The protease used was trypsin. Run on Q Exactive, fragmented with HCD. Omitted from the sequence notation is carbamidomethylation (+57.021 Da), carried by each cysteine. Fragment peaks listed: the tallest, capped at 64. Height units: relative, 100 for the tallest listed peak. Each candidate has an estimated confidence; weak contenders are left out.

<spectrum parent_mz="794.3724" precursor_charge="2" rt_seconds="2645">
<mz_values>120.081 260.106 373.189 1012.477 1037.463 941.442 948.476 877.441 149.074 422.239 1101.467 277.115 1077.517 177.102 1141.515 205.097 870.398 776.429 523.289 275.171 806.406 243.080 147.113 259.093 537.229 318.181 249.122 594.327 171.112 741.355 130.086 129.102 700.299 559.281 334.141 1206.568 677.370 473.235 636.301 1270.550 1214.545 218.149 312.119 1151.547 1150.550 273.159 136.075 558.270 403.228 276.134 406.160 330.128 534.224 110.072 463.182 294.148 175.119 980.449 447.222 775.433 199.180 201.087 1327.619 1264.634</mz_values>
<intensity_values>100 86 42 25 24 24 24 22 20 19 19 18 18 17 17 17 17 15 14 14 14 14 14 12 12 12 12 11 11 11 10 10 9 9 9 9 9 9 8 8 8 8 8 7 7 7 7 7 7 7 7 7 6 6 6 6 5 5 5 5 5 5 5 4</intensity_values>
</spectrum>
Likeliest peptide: IGFEEAAEM[Oxidation]ATFGAK - 99%
Modified residues: oxidation on M9; Theoretical neutral mass: 1586.7287 Da; Mass error: +1.0 ppm; Explained intensity: 50%; Cleavages seen: 13 of 14; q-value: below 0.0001; Precursor neutral mass: 1586.730 Da; Residues the ladder does not order: I1-G2
Assigned peaks:
147.113  y1
218.149  y2
275.171  y3
422.239  y4
523.289  y5
594.327  y6
741.355  y7
870.398  y8
941.442  y9
1012.477  y10
1141.515  y11
1270.550  y12
171.112  b2
318.181  b3
447.222  b4
129.102  y1-H2O
130.086  y1-NH3
806.406  y8-CH4SO
877.441  y9-CH4SO
948.476  y10-CH4SO
1077.517  y11-CH4SO
1206.568  y12-CH4SO
276.134  int FGA
312.119  int EEA-H2O
330.128  int EEA
334.141  int GFE
406.160  int FEE
463.182  int GFEE
120.081  F immonium